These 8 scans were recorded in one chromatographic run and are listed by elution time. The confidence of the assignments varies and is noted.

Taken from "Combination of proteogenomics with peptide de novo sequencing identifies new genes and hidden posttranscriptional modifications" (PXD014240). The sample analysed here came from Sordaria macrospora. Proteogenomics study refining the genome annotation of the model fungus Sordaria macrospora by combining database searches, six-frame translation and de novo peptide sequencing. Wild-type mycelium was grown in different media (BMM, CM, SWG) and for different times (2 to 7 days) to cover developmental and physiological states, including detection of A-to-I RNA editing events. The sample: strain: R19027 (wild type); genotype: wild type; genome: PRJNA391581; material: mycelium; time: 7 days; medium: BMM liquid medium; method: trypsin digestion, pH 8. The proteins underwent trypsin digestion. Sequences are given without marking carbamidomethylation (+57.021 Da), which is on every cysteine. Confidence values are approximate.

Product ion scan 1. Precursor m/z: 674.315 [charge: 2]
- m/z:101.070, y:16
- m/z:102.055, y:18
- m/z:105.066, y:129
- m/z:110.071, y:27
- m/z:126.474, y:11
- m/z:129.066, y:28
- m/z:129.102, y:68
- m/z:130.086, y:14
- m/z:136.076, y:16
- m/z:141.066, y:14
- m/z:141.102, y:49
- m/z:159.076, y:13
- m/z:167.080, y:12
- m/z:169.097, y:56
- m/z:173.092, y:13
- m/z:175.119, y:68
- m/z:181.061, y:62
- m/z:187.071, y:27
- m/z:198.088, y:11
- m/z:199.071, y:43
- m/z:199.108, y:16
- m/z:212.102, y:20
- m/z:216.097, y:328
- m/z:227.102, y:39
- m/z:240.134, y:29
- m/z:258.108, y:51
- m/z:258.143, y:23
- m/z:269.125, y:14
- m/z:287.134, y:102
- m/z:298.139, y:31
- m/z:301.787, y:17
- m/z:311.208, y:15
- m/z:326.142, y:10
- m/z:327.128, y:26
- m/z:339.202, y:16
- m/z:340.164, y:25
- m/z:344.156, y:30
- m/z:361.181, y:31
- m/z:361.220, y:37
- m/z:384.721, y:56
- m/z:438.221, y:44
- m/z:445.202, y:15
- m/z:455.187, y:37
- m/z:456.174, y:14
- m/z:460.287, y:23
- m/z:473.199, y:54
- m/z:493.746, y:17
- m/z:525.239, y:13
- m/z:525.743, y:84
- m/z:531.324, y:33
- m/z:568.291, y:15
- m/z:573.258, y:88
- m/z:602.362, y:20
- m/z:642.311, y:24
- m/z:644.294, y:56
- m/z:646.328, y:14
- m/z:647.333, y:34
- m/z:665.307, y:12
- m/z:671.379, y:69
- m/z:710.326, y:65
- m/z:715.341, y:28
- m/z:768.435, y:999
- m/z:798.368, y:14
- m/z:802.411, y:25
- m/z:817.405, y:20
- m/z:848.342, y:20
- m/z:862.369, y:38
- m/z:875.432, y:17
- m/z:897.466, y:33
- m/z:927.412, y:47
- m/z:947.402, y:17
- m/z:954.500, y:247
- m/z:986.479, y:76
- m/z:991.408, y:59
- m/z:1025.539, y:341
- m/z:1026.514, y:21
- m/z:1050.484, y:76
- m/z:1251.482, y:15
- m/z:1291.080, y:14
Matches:
#1 VGTVEM[Oxidation]AAPDGER [0.90]
Modified residues: oxidation on M6
Intensity explained: 17%
Source protein: DNA-directed RNA polymerase subunit (SMACR_02360, A0A8S8ZYT4)
Location: 1376-1388
Interpreted peaks:
175.12 y1
361.18 y3
573.26 y5
644.29 y6
715.34 y7
862.37 y8
991.41 y9
258.14 b3
287.13 y2-NH3
344.16 y3-NH3
798.37 y8-CH4SO
927.41 y9-CH4SO
240.13 b3-H2O
339.20 b4-H2O
129.10 a2
642.31 prec-CH4SO 2+
665.31 prec-H2O 2+
102.06 imm E

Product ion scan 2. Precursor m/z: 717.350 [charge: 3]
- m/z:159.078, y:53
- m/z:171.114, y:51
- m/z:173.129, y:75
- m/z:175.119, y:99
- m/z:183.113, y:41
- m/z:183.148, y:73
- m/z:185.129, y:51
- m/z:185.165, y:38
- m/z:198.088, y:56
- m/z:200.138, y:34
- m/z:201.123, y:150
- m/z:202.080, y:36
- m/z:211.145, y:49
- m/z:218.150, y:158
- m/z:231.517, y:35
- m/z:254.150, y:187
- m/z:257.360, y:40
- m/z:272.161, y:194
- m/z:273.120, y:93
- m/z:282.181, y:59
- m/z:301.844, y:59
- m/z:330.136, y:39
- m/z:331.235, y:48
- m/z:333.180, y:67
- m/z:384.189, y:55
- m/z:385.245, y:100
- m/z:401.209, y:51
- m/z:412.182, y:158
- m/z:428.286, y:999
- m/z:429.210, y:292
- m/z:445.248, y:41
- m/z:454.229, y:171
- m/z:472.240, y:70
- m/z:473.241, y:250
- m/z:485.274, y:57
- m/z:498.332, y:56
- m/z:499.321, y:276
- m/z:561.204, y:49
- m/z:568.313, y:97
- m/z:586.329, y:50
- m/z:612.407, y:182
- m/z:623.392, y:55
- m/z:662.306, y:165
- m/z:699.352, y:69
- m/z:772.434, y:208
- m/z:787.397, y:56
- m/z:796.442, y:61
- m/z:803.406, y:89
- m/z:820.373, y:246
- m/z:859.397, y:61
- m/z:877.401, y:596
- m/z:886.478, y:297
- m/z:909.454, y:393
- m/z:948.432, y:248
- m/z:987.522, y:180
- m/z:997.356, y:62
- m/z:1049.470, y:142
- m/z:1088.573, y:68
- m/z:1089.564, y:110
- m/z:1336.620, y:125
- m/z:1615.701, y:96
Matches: unknown

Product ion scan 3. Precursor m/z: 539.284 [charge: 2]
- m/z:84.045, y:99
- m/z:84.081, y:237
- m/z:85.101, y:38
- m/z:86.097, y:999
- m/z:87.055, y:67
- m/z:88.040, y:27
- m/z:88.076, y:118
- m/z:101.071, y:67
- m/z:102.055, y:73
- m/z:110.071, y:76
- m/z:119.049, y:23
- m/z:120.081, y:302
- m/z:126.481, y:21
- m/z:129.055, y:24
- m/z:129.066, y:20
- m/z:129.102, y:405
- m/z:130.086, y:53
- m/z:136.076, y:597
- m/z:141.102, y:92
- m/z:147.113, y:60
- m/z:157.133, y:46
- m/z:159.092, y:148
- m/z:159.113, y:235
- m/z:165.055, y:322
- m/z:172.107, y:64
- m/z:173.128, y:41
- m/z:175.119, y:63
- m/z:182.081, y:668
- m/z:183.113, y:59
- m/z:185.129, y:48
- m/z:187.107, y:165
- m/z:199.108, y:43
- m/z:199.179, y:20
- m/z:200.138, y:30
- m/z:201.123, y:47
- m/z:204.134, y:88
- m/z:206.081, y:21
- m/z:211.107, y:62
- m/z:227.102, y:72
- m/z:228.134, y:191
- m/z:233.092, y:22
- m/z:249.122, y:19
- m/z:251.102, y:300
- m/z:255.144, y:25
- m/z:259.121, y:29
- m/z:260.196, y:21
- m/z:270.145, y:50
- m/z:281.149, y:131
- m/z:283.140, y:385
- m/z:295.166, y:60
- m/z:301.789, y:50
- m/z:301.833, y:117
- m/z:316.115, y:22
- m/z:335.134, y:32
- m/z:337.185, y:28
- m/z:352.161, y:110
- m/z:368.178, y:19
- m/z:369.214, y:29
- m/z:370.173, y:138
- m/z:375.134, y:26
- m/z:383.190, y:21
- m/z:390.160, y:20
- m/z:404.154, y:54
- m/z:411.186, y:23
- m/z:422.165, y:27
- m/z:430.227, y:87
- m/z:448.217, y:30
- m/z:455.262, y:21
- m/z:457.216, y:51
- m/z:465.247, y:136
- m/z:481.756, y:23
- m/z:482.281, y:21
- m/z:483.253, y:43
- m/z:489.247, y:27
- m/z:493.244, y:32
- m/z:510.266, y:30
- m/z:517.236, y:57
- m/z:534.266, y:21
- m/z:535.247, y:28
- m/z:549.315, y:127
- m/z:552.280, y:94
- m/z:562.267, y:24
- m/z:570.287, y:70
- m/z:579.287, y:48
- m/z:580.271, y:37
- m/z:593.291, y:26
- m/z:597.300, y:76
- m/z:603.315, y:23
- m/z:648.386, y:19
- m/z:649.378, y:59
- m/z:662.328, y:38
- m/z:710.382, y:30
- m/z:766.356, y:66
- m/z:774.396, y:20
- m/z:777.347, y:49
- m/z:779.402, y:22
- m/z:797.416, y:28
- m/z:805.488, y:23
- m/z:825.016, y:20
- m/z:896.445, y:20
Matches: no confident match

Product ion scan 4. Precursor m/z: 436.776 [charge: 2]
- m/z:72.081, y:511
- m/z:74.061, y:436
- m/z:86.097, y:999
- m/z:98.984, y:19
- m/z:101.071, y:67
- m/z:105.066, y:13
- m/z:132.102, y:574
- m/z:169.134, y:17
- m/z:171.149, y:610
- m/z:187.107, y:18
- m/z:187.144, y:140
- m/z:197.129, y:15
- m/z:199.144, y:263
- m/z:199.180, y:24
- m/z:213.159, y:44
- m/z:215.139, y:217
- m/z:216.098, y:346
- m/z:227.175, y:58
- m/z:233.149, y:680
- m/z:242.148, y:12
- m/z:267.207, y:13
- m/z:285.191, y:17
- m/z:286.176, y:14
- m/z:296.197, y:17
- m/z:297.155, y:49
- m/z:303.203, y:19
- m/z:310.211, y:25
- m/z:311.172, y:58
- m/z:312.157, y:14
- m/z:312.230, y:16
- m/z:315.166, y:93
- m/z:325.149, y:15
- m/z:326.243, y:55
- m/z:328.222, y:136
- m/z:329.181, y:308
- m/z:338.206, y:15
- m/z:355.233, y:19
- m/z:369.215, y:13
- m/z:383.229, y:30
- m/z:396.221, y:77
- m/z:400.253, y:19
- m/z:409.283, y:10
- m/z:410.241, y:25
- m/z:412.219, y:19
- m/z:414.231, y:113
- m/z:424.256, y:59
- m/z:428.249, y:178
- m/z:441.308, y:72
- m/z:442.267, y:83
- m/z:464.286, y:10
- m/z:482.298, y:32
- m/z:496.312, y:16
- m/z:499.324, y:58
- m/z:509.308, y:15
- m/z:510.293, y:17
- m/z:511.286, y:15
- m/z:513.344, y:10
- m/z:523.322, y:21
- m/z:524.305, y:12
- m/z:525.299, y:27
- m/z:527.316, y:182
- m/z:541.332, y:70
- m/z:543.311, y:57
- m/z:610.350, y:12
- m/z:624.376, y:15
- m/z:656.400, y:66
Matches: unassigned

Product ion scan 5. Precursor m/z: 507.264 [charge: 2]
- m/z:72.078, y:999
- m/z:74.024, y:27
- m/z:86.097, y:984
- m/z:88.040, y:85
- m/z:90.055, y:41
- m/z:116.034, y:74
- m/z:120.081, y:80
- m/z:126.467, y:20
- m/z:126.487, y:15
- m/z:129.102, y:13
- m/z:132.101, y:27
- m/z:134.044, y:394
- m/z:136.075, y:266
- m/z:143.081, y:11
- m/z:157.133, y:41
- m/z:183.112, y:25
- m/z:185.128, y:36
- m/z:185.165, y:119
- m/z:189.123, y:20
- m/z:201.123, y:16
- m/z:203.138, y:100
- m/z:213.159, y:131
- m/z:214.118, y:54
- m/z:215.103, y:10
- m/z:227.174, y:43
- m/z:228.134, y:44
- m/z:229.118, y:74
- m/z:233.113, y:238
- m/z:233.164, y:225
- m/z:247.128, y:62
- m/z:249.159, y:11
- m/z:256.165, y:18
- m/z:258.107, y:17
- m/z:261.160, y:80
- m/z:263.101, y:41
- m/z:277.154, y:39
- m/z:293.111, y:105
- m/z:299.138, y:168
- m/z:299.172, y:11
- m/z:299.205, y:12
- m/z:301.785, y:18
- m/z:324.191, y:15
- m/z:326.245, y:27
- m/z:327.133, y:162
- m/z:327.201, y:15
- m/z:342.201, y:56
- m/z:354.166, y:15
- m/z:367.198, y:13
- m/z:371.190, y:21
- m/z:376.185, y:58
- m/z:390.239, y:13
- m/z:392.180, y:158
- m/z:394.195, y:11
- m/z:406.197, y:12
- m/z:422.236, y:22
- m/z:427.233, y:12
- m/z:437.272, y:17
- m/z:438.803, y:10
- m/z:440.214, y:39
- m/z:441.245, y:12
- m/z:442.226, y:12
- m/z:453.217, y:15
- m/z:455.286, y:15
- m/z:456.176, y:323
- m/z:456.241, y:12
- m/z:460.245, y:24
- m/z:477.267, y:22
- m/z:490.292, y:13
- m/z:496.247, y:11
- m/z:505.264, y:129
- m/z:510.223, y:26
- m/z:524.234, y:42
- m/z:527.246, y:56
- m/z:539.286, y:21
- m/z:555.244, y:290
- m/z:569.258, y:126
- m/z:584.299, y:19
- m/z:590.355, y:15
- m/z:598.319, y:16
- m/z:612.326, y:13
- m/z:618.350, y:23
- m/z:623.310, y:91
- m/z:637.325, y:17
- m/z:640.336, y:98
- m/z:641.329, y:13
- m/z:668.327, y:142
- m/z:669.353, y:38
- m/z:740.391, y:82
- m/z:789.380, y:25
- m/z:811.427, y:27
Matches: no confident match

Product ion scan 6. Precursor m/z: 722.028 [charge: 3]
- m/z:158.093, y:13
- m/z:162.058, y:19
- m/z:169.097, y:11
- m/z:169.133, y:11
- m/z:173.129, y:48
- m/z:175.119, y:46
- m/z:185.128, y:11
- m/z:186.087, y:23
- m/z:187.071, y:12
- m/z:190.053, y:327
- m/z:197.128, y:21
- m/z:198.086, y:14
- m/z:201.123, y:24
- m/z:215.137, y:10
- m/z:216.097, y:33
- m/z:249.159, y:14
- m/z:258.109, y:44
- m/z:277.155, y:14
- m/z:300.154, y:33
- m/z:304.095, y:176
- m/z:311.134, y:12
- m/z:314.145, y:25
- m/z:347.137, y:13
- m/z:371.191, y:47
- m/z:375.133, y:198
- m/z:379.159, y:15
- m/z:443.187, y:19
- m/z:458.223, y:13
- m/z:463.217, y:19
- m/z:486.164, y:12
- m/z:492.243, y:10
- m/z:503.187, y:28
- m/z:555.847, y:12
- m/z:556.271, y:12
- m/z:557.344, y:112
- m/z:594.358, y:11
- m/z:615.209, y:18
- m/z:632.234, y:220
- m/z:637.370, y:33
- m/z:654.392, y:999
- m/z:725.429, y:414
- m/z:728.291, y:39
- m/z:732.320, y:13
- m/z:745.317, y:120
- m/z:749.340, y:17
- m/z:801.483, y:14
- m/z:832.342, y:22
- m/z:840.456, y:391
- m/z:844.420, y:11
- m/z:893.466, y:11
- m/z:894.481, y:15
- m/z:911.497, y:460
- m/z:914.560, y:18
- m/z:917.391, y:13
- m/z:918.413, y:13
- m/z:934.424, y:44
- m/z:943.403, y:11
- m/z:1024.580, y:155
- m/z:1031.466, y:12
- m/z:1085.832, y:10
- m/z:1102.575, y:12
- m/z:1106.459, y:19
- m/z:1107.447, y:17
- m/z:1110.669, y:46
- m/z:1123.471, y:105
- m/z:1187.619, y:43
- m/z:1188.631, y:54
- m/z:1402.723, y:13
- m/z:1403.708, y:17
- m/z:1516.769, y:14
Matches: unassigned

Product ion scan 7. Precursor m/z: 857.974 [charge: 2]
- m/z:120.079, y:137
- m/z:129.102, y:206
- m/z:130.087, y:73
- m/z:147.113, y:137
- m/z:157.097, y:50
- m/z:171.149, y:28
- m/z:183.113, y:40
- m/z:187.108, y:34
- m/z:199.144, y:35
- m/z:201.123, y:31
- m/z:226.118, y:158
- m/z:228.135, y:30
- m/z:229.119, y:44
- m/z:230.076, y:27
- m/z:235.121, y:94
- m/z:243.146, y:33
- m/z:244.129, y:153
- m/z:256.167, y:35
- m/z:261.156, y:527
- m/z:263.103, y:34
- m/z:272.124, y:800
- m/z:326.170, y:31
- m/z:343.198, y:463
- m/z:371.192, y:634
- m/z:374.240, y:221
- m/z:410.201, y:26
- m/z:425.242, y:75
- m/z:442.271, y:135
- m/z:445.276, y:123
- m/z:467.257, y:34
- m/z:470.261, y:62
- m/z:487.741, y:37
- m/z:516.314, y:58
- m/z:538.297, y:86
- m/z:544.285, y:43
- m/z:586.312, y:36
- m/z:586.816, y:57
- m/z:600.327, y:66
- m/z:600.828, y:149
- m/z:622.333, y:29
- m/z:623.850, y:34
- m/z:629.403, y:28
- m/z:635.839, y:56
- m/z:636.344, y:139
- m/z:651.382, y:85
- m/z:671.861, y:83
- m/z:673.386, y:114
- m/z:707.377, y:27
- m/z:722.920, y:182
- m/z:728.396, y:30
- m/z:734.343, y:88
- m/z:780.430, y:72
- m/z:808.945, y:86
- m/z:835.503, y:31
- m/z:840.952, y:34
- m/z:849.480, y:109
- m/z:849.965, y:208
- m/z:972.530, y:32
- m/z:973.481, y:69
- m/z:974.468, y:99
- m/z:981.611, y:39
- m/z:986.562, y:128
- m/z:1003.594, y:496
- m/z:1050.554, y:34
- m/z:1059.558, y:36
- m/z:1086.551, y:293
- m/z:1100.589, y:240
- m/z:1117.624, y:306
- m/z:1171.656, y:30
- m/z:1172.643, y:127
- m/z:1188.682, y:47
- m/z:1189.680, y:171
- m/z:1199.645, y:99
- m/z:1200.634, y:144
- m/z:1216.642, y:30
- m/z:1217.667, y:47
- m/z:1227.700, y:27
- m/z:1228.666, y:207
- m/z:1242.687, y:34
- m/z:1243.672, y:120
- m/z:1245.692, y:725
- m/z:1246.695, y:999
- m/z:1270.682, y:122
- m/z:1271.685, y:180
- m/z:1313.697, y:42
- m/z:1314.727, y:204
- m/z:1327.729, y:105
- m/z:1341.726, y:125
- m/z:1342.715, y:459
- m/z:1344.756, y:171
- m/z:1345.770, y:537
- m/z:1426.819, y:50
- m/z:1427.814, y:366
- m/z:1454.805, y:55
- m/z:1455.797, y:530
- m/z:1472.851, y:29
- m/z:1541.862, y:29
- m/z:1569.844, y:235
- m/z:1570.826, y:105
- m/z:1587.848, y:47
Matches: no confident match

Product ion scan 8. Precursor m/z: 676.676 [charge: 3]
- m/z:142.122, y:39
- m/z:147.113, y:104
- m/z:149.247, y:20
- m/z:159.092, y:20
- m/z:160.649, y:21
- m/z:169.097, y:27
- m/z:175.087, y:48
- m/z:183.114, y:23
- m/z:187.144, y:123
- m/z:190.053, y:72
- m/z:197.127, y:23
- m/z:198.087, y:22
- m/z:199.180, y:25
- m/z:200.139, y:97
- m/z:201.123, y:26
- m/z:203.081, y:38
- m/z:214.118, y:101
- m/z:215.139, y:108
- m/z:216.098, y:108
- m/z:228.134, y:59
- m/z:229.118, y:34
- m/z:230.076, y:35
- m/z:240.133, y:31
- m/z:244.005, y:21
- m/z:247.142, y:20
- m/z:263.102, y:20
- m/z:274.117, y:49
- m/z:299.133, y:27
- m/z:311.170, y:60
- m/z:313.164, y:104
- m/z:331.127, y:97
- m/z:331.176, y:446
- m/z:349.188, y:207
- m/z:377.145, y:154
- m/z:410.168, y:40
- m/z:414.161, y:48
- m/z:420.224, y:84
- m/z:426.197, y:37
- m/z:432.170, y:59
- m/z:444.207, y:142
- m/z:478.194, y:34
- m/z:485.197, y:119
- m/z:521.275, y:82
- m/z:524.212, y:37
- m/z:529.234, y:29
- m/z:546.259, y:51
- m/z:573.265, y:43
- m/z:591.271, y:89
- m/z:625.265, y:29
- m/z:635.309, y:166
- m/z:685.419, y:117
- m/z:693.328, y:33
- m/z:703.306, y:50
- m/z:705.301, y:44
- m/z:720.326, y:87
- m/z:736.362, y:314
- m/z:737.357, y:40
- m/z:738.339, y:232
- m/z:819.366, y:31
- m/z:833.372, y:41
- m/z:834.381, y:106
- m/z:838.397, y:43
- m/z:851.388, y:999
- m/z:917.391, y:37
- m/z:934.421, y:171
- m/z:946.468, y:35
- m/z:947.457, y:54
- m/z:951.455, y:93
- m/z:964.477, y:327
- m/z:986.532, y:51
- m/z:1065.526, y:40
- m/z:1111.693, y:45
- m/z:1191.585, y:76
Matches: unidentified